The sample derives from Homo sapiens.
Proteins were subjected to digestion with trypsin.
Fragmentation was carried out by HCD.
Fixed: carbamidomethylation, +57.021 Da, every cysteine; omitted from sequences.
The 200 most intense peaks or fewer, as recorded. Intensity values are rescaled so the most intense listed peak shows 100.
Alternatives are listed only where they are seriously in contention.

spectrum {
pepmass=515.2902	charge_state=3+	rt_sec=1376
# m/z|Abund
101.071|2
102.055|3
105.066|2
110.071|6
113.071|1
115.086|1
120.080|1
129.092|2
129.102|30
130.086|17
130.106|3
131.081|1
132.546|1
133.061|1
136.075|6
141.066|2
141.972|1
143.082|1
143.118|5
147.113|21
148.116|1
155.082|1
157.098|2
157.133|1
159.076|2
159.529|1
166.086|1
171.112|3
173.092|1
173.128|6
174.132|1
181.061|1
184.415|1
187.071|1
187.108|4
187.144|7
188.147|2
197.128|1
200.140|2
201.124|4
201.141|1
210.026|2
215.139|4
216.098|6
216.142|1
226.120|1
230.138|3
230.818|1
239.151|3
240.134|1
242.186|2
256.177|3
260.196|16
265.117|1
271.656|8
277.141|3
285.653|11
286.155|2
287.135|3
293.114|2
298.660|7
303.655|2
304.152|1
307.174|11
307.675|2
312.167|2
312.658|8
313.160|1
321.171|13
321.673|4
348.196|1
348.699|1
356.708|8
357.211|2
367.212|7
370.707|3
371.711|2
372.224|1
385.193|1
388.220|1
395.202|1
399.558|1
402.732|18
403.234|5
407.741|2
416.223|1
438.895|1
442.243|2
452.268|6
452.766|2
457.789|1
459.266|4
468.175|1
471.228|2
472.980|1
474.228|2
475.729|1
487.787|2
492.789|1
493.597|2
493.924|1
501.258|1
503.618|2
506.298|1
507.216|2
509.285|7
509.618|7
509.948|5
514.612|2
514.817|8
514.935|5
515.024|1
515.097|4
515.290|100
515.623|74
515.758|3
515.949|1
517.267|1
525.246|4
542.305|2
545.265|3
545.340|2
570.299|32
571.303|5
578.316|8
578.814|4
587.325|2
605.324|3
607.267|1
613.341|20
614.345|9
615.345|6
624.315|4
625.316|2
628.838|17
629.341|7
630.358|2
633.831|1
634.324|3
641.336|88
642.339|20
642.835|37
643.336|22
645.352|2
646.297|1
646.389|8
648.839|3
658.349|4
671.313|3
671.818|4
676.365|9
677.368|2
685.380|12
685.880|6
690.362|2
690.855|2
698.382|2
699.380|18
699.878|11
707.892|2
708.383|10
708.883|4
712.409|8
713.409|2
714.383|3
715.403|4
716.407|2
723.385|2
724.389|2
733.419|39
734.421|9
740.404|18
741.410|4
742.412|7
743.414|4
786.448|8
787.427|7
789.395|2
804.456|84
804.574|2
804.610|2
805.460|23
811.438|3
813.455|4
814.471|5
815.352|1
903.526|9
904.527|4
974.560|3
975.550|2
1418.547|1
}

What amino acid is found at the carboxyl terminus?
K, that is, lysine.

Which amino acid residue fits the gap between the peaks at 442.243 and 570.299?
The interval measures 128.056 and matches glutamine (Q), residue mass 128.059.

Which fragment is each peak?
147.113 y1 +K, 260.196 y2 +L, 545.340 y4 +RE, 646.389 y5 +T, 733.419 y6 +S, 367.212 y6++, 804.456 y7 +A, 402.732 y7++, 903.526 y8 +V, 452.268 y8++, 974.560 y9 +A, 487.787 y9++, 256.177 b2 +VR, 442.243 b4 +EG, 570.299 b5 +Q, 285.653 b5++, 641.336 b6 +A, 321.171 b6++, 740.404 b7 +V, 370.707 b7++, 811.438 b8 +A, 578.316 b11++ +STR, 642.835 b12++ +E, 699.380 b13++ +L, 129.102 y1-H2O, 130.086 y1-NH3, 242.186 y2-H2O, 715.403 y6-H2O, 786.448 y7-H2O, 787.427 y7-NH3, 714.383 y13-NH3++, 239.151 b2-NH3, 120.080 b2-NH3++, 277.141 b5-NH3++, 624.315 b6-NH3, 312.167 b6-H2O++, 312.658 b6-NH3++, 723.385 b7-NH3, 633.831 b12-H2O++, 634.324 b12-NH3++, 542.305 a5, 613.341 a6, 712.409 a7, 509.285 p-H2O+++, 509.618 p-NH3+++, 515.290 p+++, 131.081 int(AS-CO), 141.066 int(AS-H2O), 143.118 int(AV-CO), 159.076 int(AS), 171.112 int(AV), 187.071 int(EG), 416.223 int(ASTR), 471.228 int(REGQ), 474.228 int(STRE), 101.071 imm. Q, 102.055 imm. E, 130.106 y1-H2O iso1, 148.116 y1 iso1, 286.155 b5++ iso1, 313.160 b6-NH3++ iso1, 321.673 b6++ iso1, 403.234 y7++ iso1, 452.766 y8++ iso1, 509.948 p-NH3+++ iso1, 515.623 p+++ iso1, 571.303 b5 iso1, 578.814 b11++ iso1, 614.345 a6 iso1, 615.345 a6 iso2, 625.316 b6-NH3 iso1, 642.339 b6 iso1, 643.336 b12++ iso1, 699.878 b13++ iso1, 713.409 a7 iso1, 716.407 y6-H2O iso1, 734.421 y6 iso1, 741.410 b7 iso1, 805.460 y7 iso1, 904.527 y8 iso1

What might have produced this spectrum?
VREGQAVASTRELK
Conf.: confident
Other candidates: n/a

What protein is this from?
EVI5-like protein (EVI5L, Q96CN4), residues 513 to 526.

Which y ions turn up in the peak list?
y1, y2, y4, y5, y6, y7, y8 and y9.